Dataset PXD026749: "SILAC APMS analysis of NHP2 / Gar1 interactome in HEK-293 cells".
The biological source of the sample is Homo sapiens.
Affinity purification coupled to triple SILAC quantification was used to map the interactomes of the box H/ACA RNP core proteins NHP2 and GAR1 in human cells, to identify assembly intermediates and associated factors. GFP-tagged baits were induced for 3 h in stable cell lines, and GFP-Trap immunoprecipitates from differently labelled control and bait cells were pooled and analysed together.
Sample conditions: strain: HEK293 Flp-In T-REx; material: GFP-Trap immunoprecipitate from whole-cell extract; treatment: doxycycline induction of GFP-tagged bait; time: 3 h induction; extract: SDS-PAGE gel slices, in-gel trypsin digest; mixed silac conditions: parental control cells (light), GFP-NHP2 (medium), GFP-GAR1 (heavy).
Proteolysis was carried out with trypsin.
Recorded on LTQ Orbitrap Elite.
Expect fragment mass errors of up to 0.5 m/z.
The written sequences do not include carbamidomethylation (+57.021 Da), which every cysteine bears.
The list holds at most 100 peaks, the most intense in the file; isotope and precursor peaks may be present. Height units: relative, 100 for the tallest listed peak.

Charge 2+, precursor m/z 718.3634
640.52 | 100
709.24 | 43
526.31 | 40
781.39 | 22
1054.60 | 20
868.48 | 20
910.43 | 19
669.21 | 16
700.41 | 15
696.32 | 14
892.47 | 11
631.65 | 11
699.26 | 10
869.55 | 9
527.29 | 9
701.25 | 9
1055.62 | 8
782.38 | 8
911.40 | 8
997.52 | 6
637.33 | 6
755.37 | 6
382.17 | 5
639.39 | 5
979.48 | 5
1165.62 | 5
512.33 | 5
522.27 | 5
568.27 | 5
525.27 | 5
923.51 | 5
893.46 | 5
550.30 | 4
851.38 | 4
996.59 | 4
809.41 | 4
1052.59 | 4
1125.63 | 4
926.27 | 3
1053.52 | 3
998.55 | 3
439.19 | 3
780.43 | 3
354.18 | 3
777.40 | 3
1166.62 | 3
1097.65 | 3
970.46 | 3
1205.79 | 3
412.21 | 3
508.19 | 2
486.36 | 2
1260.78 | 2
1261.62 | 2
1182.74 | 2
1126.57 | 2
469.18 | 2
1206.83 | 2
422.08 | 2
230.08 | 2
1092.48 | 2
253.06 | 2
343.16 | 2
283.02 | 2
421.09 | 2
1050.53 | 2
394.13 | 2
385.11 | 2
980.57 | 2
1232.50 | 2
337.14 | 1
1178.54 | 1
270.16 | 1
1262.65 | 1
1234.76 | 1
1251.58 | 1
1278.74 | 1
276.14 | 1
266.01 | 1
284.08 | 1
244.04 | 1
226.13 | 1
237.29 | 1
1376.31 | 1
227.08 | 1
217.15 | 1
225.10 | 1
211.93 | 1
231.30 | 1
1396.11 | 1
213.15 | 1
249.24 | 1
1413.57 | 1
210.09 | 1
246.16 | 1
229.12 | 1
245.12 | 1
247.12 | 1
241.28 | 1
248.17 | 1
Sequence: VGPGAGESPGTPPFR(+10) - very strong
Elemental formula: C57[13C]6H96N14[15N]4O20
Calculated monoisotopic mass: 1434.7131 Da
Precursor mass error: -0.6 ppm
Intensity explained: 69%
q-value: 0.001
Protein's organism: Homo sapiens
Observed mass: 1434.712 Da
Matched peaks:
a(5)	354.18
b(5)	382.17
y(3)-17	412.21
b(6)	439.19
y(4)	526.31
y(4) 13C	527.29
b(7)-18	550.30
b(7)	568.27
b(8)-18	637.33
y(13)^2+	640.52
y(14)^2+	669.21
precursor-18^2+	709.24
y(7)	781.39
y(7) 13C	782.38
b(10)	809.41
y(8)-17	851.38
y(8)	868.48
y(8) 13C	869.55
b(11)-18	892.47
b(11)-18 13C	893.46
b(11)	910.43
b(11) 13C	911.40
y(9)	997.52
y(9) 13C	998.55
y(10)	1054.60
y(10) 13C	1055.62
y(11)	1125.63
y(11) 13C	1126.57
y(12)-17	1165.62
y(12)-17 13C	1166.62